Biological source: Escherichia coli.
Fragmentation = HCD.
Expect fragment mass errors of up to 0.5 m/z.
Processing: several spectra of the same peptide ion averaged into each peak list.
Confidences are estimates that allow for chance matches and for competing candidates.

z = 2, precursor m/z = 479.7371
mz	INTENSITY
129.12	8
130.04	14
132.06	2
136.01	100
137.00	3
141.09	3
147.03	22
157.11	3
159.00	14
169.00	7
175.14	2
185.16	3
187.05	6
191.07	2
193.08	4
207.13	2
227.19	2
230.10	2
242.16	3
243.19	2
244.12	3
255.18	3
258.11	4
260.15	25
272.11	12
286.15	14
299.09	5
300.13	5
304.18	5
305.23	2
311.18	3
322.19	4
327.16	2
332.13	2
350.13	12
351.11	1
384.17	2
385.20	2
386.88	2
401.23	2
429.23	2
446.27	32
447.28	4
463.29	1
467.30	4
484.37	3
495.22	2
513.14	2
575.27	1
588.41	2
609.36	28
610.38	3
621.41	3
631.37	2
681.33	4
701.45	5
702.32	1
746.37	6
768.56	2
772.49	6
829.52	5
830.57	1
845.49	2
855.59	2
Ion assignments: y(1)-H2O+ (129.12) | y(1)-NH3+ (130.04) | immonium Y (136.01) | y(1)+ (147.03) | b(2)-H2O+ (169.00) | b(2)+ (187.05) | y(2)-H2O+ (242.16) | y(2)+ (260.15) | a(3)+ (322.19) | b(3)-H2O+ (332.13) | b(3)+ (350.13) | b(3)+ 13C (351.11) | y(3)-NH3+ (429.23) | y(3)+ (446.27) | y(3)+ 13C (447.28) | b(4)-H2O+ (495.22) | b(4)+ (513.14) | y(4)+ (609.36) | y(4)+ 13C (610.38) | b(5)-H2O+ (681.33) | y(5)+ (772.49) | y(6)+ (829.52) | y(6)+ 13C (830.57)
ID: EGYYWLK (99%)
PTMs: none | Calculated monoisotopic mass: 957.4596 Da | Share of listed intensity explained: 68% | Cleavages seen: 6 of 6 | Order not shown by the fragments: none